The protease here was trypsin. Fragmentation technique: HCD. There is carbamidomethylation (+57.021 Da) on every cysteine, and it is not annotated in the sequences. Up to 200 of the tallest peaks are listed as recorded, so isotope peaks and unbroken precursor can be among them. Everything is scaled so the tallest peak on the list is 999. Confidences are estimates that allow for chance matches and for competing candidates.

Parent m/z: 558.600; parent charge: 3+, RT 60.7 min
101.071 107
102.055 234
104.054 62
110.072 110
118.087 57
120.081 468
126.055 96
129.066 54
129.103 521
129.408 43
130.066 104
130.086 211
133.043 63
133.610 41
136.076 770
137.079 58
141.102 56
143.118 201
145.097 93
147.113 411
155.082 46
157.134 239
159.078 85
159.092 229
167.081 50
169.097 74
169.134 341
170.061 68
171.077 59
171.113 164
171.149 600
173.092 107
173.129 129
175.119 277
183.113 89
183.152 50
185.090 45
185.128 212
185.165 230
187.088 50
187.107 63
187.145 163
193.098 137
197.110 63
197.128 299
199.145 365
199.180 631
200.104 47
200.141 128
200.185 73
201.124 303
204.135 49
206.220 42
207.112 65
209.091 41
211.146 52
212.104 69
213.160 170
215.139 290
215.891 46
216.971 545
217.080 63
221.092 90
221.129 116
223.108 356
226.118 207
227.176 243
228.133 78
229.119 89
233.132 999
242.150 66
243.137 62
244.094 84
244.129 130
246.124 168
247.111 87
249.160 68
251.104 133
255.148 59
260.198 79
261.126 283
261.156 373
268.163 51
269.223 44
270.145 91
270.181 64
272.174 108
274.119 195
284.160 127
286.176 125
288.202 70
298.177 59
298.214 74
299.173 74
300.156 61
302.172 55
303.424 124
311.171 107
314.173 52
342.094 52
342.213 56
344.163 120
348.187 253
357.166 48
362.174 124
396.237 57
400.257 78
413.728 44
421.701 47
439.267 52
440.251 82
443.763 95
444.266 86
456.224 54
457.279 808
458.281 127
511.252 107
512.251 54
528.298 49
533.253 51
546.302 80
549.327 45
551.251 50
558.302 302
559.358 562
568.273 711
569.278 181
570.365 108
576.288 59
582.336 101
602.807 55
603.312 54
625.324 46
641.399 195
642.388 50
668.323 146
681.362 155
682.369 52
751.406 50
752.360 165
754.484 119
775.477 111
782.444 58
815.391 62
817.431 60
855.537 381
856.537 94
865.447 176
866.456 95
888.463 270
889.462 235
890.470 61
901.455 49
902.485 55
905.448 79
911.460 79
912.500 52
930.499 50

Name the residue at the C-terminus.
Lysine, K.

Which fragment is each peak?
147.113: y_1 +K
261.156: y_2 +N
348.187: y_3 +S
511.252: y_4 +Y
568.273: y_5 +G
681.362: y_6 +I
199.145: b_2 +VV
286.176: b_3 +S
129.103: y_1-H2O
130.086: y_1-NH3
244.129: y_2-NH3
551.251: y_5-NH3
268.163: b_3-H2O
171.149: a_2
300.156: internal EIG
102.055: imm E
136.076: imm Y
159.092: imm W
137.079: imm Y isotope
512.251: y_4 isotope
569.278: y_5 isotope
682.369: y_6 isotope

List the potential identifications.
VVSWYDNEIGYSNK
Confidence: confident, 99%

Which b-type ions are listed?
b2 and b3.

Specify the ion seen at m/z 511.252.
Assignment for m/z 511.252: y_4, i.e. the last 4 residues (YSNK), charge 1+.

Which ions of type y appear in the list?
y1, y2, y3, y4, y5 and y6.